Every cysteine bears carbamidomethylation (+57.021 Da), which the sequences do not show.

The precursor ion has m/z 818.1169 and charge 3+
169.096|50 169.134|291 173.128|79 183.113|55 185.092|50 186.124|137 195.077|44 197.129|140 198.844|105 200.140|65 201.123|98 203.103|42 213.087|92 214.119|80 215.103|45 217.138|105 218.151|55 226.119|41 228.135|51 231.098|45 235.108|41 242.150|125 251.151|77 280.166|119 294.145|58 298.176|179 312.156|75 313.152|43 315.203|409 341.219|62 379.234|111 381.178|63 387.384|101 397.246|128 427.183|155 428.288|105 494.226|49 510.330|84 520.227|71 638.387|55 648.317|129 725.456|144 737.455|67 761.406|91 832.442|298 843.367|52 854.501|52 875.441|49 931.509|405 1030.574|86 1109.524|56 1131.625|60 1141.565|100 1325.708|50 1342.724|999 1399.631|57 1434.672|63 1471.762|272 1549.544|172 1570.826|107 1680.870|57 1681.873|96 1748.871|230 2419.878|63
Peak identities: 203.10 is y3++; 217.14 is a2+; 280.17 is internal PVT-H2O; 298.18 is internal PVT; 313.15 is internal PNT; 341.22 is internal VIQ; 397.25 is internal PVTV; 510.33 is internal PVTVI; 520.23 is y4+; 638.39 is internal PVTVIQ; 648.32 is y5+; 761.41 is y6+; 832.44 is y7+; 931.51 is y8+; 1030.57 is y9+; 1131.63 is y10+; 1325.71 is y12-NH3+; 1342.72 is y12+; 1471.76 is y13+; 1570.83 is y14+; 1680.87 is y15-H2O+; 1681.87 is y15-NH3+
Top candidate: LMPVTVIQVEPNTVVALKDEEK (99%)
Modified residues: none
Error: -0.2 ppm
Cleavages seen: 11 of 21
Neutral mass: 2451.329 Da

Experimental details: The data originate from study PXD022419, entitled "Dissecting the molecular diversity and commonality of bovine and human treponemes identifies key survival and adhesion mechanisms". Sample details: organism: Treponema phagedenis; material: cell pellet. Proteolysis was carried out with trypsin. The instrument was Q Exactive.